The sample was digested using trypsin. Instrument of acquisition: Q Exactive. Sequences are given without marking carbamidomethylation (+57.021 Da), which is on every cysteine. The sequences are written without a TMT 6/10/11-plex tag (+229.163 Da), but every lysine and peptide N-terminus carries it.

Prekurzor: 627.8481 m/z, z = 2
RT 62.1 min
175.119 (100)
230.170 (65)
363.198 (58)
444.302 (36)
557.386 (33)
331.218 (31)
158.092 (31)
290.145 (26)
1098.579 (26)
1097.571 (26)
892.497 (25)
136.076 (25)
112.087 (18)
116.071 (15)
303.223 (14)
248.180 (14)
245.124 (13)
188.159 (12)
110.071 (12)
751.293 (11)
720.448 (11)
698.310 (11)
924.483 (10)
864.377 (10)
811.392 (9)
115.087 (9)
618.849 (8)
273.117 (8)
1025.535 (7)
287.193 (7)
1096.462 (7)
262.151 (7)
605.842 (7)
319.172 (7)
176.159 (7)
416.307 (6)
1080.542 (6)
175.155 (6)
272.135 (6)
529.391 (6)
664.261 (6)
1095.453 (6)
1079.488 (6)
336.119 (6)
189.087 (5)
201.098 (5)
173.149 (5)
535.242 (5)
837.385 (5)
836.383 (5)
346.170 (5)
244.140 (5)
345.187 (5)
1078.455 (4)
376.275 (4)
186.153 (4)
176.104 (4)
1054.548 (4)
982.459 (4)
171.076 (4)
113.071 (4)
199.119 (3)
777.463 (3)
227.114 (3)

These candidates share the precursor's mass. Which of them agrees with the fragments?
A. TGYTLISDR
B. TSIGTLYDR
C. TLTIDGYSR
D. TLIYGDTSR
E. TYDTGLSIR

D: TLIYGDTSR.

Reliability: 0.99
Fragment ions:
m/z 112.087: immonium R-17
m/z 136.076: immonium Y
m/z 158.092: y1-17
m/z 171.076: int TS-18
m/z 175.119: y1
m/z 189.087: int TS
m/z 230.170: cleaved tag
m/z 244.140: y2-18
m/z 245.124: y2-17
m/z 262.151: y2
m/z 303.223: a1
m/z 331.218: b1
m/z 336.119: int YGD
m/z 345.187: y3-18
m/z 346.170: y3-17
m/z 363.198: y3
m/z 416.307: a2
m/z 444.302: b2
m/z 529.391: a3
m/z 535.242: y5
m/z 557.386: b3
m/z 618.849: precursor-18^2
m/z 698.310: y6
m/z 720.448: b4
m/z 777.463: b5
m/z 811.392: y7
m/z 892.497: b6
m/z 924.483: y8